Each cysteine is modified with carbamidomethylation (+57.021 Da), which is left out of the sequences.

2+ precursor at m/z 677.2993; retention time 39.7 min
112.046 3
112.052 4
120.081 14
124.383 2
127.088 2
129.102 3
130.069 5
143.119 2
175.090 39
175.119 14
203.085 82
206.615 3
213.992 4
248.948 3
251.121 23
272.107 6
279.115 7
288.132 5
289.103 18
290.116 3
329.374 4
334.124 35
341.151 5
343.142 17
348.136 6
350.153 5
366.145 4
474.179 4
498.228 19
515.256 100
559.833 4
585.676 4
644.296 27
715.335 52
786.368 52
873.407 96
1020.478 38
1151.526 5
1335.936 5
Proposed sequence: MAMFSAAEPNER, very high
Elemental formula: C56H88N16O19S2
Monoisotopic mass: 1352.5853 Da
Mass error: -0.9 ppm
Bond coverage: 8 of 11
Protein match: Procollagen C-endopeptidase enhancer 2 (PCOLCE2, Q9UKZ9)
Precursor neutral mass: 1352.584 Da
Residues whose order the peaks leave open: M1-A2, P9-E11
Ions assigned: immonium F 120.081, a2+ 175.090, y1+ 175.119, b2+ 203.085, int MF-CO 251.121, int MF 279.115, b3+ 334.124, int MFS-H2O 348.136, int AMF 350.153, int MFS 366.145, y4-NH3+ 498.228, y4+ 515.256, y5+ 644.296, y6+ 715.335, y7+ 786.368, y8+ 873.407, y9+ 1020.478, y10+ 1151.526

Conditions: The origin of the sample is Homo sapiens. Fragmentation | HCD.